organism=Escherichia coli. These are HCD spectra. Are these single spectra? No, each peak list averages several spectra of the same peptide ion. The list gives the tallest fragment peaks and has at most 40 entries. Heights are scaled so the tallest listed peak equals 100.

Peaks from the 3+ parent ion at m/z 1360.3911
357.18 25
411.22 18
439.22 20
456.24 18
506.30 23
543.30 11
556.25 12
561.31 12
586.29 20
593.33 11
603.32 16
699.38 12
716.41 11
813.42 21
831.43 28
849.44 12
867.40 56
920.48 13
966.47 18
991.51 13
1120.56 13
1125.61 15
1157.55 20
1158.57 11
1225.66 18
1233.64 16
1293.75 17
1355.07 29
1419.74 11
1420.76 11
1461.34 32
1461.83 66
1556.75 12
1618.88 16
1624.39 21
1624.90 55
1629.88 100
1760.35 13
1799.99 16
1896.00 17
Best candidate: QLDVFLDPN(+0.98)DPKVIEQAIKDGIPLSVIEAAQQSPVYK (fairly confident)
Modifications: deamidation on N9
Molecular formula: C185H296N44O59
Bonds covered: 16 of 36
Taxon: Escherichia coli
Order taken from the database: Q1-D3, P8-D10, P11-D20, G21-I22, P23-L24, S25-V26, P34-K37
Annotation: b3 = 357.18; b4-NH3 = 439.22; b4 = 456.24; y4 = 506.30; b5-NH3 = 586.29; y5 = 593.33; b5 = 603.32; b6-NH3 = 699.38; b6 = 716.41; b7-H2O = 813.42; b7 = 831.43; y7 = 849.44; y8 = 920.48; y9 = 991.51; y10 = 1120.56; b22++ = 1225.66; y11 = 1233.64; y13 = 1419.74; y13 isotope = 1420.76; y27++ = 1461.34; y27++ isotope = 1461.83; y30++ = 1624.90; y15 = 1629.88; y17 = 1799.99